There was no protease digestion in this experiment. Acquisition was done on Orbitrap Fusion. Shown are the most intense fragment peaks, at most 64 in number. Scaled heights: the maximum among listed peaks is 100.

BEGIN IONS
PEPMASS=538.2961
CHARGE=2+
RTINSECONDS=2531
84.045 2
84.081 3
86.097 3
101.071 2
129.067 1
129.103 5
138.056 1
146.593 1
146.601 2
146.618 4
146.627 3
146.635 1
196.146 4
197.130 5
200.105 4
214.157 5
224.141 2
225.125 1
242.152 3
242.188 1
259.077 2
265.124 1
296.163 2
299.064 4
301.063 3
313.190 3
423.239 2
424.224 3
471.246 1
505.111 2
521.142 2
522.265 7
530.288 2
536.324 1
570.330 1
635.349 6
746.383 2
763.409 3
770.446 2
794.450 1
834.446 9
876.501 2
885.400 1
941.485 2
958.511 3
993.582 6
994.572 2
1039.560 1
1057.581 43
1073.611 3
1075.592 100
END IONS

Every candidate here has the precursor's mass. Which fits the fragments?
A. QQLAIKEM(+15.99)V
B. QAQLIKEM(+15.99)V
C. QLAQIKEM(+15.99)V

Answer: C
The b and y ions that match come to 4 for A, 6 for B and 8 for C.

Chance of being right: 0.99
Annotation: 265.124 y2, 522.265 y4, 635.349 y5, 763.409 y6, 834.446 y7, 242.152 b2, 313.190 b3, 958.511 b8, 746.383 y6-NH3, 770.446 y7-CH4SO, 224.141 b2-H2O, 225.125 b2-NH3, 296.163 b3-NH3, 423.239 b4-H2O, 424.224 b4-NH3, 536.324 b5-H2O, 794.450 b7-NH3, 941.485 b8-NH3, 471.246 b8-NH3^2, 101.071 a1, 214.157 a2, 1075.592 precursor, 84.045 Imm-E-H2O, 84.081 Imm-K-NH3, 86.097 Imm-L/I